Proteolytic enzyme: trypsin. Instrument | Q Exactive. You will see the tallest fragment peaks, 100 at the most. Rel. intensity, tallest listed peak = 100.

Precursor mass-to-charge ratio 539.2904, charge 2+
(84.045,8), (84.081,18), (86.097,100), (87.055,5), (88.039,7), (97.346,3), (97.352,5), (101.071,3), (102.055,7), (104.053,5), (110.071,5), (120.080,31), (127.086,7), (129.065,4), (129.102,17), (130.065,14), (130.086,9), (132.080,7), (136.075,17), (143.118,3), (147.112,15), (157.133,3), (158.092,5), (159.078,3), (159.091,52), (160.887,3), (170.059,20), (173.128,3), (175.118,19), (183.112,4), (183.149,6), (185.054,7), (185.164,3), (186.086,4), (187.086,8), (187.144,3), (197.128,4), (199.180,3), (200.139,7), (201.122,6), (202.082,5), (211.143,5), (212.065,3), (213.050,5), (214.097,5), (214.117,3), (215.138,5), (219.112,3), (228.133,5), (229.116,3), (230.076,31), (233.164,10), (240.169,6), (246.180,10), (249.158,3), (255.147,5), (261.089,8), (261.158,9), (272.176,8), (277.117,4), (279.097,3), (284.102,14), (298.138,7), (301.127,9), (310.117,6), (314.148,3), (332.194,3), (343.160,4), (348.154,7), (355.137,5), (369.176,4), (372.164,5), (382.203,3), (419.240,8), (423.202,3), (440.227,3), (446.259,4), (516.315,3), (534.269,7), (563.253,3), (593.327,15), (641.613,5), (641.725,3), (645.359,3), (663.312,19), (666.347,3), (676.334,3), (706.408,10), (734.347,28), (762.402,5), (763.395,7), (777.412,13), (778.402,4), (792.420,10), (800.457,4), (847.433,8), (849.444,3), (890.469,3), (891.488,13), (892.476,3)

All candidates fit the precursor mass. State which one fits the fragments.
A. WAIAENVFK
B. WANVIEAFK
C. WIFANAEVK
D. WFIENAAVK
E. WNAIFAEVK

Answer: E (WNAIFAEVK).

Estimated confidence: very strong, 99%
Interpreted peaks: 147.112 = y(1) | 246.180 = y(2) | 446.259 = y(4) | 593.327 = y(5) | 706.408 = y(6) | 891.488 = y(8) | 301.127 = b(2) | 372.164 = b(3) | 129.102 = y(1)-H2O | 130.086 = y(1)-NH3 | 284.102 = b(2)-NH3 | 355.137 = b(3)-NH3 | 332.194 = AIF internal | 348.154 = FAE internal | 84.045 = immonium E-H2O | 84.081 = immonium K-NH3 | 86.097 = immonium L/I | 87.055 = immonium N | 102.055 = immonium E | 120.080 = immonium F | 159.091 = immonium W